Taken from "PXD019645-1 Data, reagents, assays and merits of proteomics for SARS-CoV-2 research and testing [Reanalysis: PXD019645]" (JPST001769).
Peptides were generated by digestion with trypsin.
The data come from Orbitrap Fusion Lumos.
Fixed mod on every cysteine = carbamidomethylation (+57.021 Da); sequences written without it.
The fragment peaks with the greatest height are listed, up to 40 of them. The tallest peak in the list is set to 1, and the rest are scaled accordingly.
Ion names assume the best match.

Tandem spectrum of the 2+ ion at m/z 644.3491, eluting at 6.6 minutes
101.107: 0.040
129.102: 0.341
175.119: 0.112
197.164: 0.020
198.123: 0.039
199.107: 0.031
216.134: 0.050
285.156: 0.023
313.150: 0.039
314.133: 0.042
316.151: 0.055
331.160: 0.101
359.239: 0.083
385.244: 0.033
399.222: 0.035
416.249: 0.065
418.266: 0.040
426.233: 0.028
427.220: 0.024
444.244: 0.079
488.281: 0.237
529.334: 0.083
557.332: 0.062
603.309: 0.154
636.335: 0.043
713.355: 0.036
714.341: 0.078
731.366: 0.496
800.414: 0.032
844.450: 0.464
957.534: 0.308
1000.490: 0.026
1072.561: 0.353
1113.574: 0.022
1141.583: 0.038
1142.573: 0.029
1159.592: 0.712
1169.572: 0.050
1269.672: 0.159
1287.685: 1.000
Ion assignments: y1 +R at 175.119; y3 +AL at 359.239; y4 +E at 488.281; y5 +D at 603.309; y6 +Q at 731.366; y7 +I at 844.450; y8 +L at 957.534; y9 +D at 1072.561; y10 +S at 1159.592; b2 +KS at 216.134; b3 +D at 331.160; b4 +L at 444.244; b5 +I at 557.332; b7 +QD at 800.414; b9 +EA at 1000.490; b10 +L at 1113.574; y6-H2O at 713.355; y6-NH3 at 714.341; y10-H2O at 1141.583; y10-NH3 at 1142.573; b2-H2O at 198.123; b2-NH3 at 199.107; b3-H2O at 313.150; b3-NH3 at 314.133; b4-H2O at 426.233; b4-NH3 at 427.220; a1 at 101.107; a4 at 416.249; a5 at 529.334; precursor at 1287.685; int SDL at 316.151
Best match: KSDLIQDEALR
Estimated confidence: 0.99
Molecular formula: C54H94N16O20
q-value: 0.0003
Measured neutral mass: 1286.684 Da
Stretches of unproven order: none